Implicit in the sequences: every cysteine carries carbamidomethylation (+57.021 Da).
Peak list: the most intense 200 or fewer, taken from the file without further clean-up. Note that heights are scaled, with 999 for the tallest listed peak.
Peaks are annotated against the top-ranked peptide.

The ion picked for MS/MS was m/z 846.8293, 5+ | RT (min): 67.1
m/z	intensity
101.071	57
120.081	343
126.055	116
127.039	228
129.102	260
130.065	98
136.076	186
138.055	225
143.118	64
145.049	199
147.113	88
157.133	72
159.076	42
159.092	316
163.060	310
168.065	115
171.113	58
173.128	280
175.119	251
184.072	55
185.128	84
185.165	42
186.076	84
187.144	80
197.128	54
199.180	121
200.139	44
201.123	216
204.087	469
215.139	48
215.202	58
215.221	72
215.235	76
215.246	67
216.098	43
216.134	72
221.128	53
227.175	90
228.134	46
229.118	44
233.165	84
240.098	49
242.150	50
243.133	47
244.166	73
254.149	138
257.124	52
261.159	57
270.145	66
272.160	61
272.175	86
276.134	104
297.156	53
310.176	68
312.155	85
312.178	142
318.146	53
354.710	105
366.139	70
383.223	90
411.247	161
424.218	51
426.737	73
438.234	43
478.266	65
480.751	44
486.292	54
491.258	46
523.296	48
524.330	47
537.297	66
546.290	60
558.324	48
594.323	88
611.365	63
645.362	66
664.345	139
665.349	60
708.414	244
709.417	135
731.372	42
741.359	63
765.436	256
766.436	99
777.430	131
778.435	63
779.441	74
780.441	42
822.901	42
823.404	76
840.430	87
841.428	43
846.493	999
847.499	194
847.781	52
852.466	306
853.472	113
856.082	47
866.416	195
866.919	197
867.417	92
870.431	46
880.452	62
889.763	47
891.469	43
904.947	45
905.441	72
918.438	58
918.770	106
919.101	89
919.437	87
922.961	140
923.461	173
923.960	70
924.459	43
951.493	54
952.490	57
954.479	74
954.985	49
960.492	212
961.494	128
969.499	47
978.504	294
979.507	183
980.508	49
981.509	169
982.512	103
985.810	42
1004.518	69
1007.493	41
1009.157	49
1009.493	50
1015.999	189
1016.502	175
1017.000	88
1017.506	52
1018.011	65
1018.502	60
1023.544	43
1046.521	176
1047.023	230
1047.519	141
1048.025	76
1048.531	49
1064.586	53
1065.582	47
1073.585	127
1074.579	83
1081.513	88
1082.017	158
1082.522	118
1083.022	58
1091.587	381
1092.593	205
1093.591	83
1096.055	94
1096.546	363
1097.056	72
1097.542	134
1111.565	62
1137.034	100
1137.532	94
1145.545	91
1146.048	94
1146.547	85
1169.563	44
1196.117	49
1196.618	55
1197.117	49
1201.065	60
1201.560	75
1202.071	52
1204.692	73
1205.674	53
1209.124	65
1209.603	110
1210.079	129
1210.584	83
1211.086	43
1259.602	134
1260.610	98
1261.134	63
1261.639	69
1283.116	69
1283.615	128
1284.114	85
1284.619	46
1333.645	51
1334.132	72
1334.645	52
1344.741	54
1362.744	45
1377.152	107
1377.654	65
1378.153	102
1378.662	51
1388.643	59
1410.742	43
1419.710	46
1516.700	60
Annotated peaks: y1 175.119, y2 312.178, y3 411.247, y4 524.330, y5 611.365, y6 708.414, y6^2 354.710, y7 765.436, y7^2 383.223, y8 852.466, y8^2 426.737, y9 981.509, y9^2 491.258, y10 1096.546, y11 1259.602, y12 1388.643, y13 1516.700, y14^2 822.901, y15^2 866.416, y16^2 922.961, y17^2 1015.999, b4 478.266, b5 664.345, y17-NH3^2 1007.493, internal-LAS-H2O 254.149, internal-LAS 272.160, imm. Q 101.071, imm. F 120.081, imm. Y 136.076, imm. W 159.092, b5 13C 665.349, y6 13C 709.417, y7 13C 766.436, y14^2 13C 823.404, y8 13C 853.472, y15^2 13C 866.919, y15^2 13C2 867.417, y16^2 13C 923.461, y16^2 13C2 923.960, y16^2 13C3 924.459, y9 13C 982.512, y17^2 13C 1016.502, y17^2 13C2 1017.000, y17^2 13C3 1017.506, y10 13C 1097.542, y11 13C 1260.610
Peptide: KYSVWVGGSILASLSTFQQM[Oxidation]WISKQEYDESGPSIVHR
Estimated confidence: 0.85
Chemical formula: C191H289N49O58S
Error: +4.9 ppm
Share of listed intensity explained: 30%
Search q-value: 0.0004
Neutral mass: 4229.110 Da
Residues whose order the peaks leave open: K1-V4, V6-M20

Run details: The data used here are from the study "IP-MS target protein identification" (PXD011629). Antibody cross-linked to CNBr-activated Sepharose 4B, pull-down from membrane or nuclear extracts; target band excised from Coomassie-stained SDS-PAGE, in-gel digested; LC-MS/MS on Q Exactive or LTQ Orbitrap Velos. Sample conditions: material: SDS-PAGE gel band of immunoprecipitate; treatment: immunoprecipitation with monoclonal antibody; extract: antibody pull-down, in-gel digest. Protein digestion was performed with trypsin. Fragmentation was carried out by HCD.